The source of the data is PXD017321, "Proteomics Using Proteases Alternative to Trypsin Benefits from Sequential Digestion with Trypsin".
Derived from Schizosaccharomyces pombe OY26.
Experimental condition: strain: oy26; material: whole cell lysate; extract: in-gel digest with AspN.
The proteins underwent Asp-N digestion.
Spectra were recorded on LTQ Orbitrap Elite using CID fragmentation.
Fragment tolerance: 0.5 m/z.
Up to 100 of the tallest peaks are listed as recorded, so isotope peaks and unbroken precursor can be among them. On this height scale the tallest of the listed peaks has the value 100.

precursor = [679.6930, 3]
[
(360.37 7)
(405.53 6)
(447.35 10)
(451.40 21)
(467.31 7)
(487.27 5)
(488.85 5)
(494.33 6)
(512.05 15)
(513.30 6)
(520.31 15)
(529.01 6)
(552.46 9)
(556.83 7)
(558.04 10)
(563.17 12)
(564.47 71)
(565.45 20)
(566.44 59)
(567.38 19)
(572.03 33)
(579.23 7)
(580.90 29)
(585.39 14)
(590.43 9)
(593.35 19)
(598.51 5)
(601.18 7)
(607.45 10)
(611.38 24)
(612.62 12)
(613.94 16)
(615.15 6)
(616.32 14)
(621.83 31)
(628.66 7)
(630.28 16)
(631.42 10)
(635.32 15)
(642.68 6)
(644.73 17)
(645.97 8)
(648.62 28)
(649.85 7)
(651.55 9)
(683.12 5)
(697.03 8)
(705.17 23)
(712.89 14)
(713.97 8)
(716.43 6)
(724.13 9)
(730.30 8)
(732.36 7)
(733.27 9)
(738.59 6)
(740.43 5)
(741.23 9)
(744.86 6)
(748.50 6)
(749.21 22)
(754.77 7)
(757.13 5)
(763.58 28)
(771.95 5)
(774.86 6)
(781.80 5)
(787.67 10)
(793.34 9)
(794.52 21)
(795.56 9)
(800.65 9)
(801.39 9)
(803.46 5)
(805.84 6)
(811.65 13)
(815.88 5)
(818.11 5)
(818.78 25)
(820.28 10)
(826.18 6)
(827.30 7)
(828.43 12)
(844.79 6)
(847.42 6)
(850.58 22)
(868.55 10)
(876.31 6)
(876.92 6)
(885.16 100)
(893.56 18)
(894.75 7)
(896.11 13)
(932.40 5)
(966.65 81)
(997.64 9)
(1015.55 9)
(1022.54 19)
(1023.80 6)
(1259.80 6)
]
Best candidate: DLPRALQVEFGSIVKDYS
Probability: 99%
Also possible: n/a
Mods: none
Chemical formula: C92H145N23O29
Monoisotopic mass: 2036.0579 Da
Precursor error: -0.3 ppm
Matched intensity: 31%
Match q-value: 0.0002
Residues the ladder does not order: D1-Q7, G11-I13, K15-D16
Ions assigned: {"447.35": "b8^2", "494.33": "y4-H2O", "512.05": "b9^2", "585.39": "b10^2", "593.35": "y5-H2O", "611.38": "y5", "621.83": "y11^2", "763.58": "b14^2", "794.52": "b7", "795.56": "b7 iso1", "868.55": "y8", "885.16": "b16^2", "893.56": "b8", "894.75": "b8 iso1", "966.65": "b17^2", "1015.55": "y9", "1022.54": "b9"}